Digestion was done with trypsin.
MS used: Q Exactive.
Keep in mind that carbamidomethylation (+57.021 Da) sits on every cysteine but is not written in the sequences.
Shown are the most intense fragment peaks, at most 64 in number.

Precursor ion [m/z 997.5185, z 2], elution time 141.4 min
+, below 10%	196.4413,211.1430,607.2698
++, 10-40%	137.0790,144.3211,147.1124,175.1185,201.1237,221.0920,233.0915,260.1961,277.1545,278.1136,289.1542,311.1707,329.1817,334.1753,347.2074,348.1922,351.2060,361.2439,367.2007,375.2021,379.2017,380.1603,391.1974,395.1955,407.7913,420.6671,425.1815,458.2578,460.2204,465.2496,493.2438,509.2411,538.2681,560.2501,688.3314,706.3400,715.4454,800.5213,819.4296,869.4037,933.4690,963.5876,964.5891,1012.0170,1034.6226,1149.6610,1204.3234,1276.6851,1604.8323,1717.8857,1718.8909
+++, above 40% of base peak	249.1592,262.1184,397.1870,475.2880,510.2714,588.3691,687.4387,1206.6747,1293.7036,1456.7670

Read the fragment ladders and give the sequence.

The precursor is at m/z 997.5185, its charge is 2+, and its neutral mass is 1993.022 Da.

y series, C-terminal end first, starting from the mass of water plus a proton (19.018):
y1 147.1124: +128.0946 = K
y2 260.1961: +113.0837 = L/I
y3 361.2439: +101.0478 = T
y4 475.2880: +114.0441 = N
y5 588.3691: +113.0811 = L/I
y6 687.4387: +99.0696 = V
y7 800.5213: +113.0826 = L/I
y8 963.5876: +163.0663 = Y
y9 1034.6226: +71.0350 = A
y10 1149.6610: +115.0384 = D
y11 1206.6747: +57.0137 = G
y12 1293.7036: +87.0289 = S
y13 1456.7670: +163.0634 = Y
y? 1717.8857: +261.1187 = a gap, perhaps F + N
Last y -> MH+ (whole peptide): 276.14 = a gap, perhaps L/I + Y

b series, reading in from the N-terminus, initial value a proton (1.007):
b2 277.1545: +276.1472 = a gap, perhaps L/I + Y
b3 334.1753: +57.0208 = G
b4 391.1974: +57.0221 = G
b5 538.2681: +147.0707 = F

Reading, N- to C-terminus: <gap 276.1472>GGFYSGDAYLVLNTLK (unresolved stretches are given as masses). L stands for leucine or isoleucine, which have the same mass.

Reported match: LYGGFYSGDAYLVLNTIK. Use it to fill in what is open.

LY weighs 276.147, for the gap of 276.1472.
Whole peptide: calculated 1993.020 Da, measured 1993.022.

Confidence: firm, 99%
Labelled peaks: 147.11 -> y1, 221.09 -> YG internal, 249.16 -> a2, 260.20 -> y2, 262.12 -> GGF internal, 277.15 -> b2, 278.11 -> YGG internal, 311.17 -> LNT-18 internal, 329.18 -> LNT internal, 334.18 -> b3, 348.19 -> AYL internal, 361.24 -> y3, 391.20 -> b4, 425.18 -> YGGF internal, 458.26 -> y4-17, 475.29 -> y4, 510.27 -> a5, 538.27 -> b5, 588.37 -> y5, 687.44 -> y6, 800.52 -> y7, 963.59 -> y8, 1034.62 -> y9, 1149.66 -> y10, 1206.67 -> y11, 1276.69 -> y12-17, 1293.70 -> y12, 1456.77 -> y13, 1717.89 -> y16, 1718.89 -> y16+i